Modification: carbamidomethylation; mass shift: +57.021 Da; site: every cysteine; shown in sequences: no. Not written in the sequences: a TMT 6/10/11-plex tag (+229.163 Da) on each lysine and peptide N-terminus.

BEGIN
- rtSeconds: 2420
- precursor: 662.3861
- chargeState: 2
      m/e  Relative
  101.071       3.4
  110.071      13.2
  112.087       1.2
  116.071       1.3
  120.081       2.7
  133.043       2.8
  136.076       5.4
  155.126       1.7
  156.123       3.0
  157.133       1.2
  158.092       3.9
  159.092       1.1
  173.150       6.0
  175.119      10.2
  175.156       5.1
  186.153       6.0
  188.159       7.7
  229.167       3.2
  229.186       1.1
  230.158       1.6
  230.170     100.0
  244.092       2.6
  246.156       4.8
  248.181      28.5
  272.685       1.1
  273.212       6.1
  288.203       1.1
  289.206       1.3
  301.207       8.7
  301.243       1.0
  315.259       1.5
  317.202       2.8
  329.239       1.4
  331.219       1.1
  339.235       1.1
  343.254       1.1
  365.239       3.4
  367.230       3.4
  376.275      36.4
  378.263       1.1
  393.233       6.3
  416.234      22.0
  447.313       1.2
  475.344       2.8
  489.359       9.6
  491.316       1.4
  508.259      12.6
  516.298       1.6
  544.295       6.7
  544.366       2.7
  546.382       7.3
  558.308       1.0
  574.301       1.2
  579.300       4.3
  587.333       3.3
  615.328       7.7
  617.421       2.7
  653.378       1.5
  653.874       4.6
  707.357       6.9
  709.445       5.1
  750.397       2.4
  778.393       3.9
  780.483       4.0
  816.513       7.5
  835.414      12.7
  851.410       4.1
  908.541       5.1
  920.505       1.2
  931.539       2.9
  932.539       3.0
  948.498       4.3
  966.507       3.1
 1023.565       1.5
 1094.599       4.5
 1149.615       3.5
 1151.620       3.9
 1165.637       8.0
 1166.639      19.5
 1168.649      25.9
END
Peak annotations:
376.28	y1
489.36	y2
546.38	y3
709.45	y4
780.48	y5
908.54	y6
1023.57	y7
301.21	b1
416.23	b2
544.30	b3
615.33	b4
778.39	b5
835.41	b6
948.50	b7
273.21	a1
516.30	a3
587.33	a4
750.40	a5
920.51	a7
653.38	prec-H2O++
653.87	prec-NH3++
101.07	imm. Q
136.08	imm. Y
230.17	tag ion
Top hit: ADQAYGIK, 99%
Modifications: only the fixed ones | Formula: C54[13C]8H100N12[15N]2O17 | Monoisotopic mass: 1322.7600 Da | Error: -1.8 ppm | Intensity explained: 50% | Backbone bonds with an ion: 7 of 7 | Peptide ends: one end was not made by the enzyme | Residues whose order the peaks leave open: none

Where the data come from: Proteolytic enzyme: trypsin. Fragmentation: HCD; instrument: Q Exactive.